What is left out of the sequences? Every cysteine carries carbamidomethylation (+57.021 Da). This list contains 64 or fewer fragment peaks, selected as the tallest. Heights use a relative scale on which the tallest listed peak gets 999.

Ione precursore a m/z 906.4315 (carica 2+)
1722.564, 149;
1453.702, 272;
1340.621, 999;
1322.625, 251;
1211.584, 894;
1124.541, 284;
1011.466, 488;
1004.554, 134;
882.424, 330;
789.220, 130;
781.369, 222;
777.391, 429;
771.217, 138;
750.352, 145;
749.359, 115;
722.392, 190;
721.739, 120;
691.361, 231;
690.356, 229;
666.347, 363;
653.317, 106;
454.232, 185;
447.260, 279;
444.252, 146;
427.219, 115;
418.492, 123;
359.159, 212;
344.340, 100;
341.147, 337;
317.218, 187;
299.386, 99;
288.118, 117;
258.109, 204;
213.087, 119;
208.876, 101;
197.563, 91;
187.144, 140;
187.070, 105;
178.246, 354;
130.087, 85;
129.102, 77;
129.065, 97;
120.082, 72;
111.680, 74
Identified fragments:
| m/z | ion |
|---|---|
| 120.082 | Imm-F |
| 129.065 | b2+ |
| 129.102 | y1-H2O+ |
| 130.087 | y1-NH3+ |
| 187.070 | int. GE |
| 258.109 | b3+ |
| 288.118 | int. GET |
| 317.218 | y3+ |
| 341.147 | b4-H2O+ |
| 359.159 | b4+ |
| 454.232 | b5-H2O+ |
| 666.347 | y6+ |
| 781.369 | y7+ |
| 882.424 | y8+ |
| 1011.466 | y9+ |
| 1124.541 | y10+ |
| 1211.584 | y11+ |
| 1322.625 | y12-H2O+ |
| 1340.621 | y12+ |
| 1453.702 | y13+ |
Interpretation: AGETIESLETDFSDGLK
Certainty: 0.99
Formula: C77H122N18O32
Mass error: +0.7 ppm
Intensity explained: 60%
Bonds covered: 11 of 16
Measured neutral mass: 1810.848 Da

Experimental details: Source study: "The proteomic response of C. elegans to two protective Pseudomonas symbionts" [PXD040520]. Organism(s): Caenorhabditis elegans. Sample details: material: whole body; genotype: wild type; treatment: Escherichia coli OP50 (control); time: 12 h post L4 (young adult); medium: peptone-free medium plates. The protease here was trypsin. Which instrument and fragmentation? Orbitrap Fusion Lumos and HCD.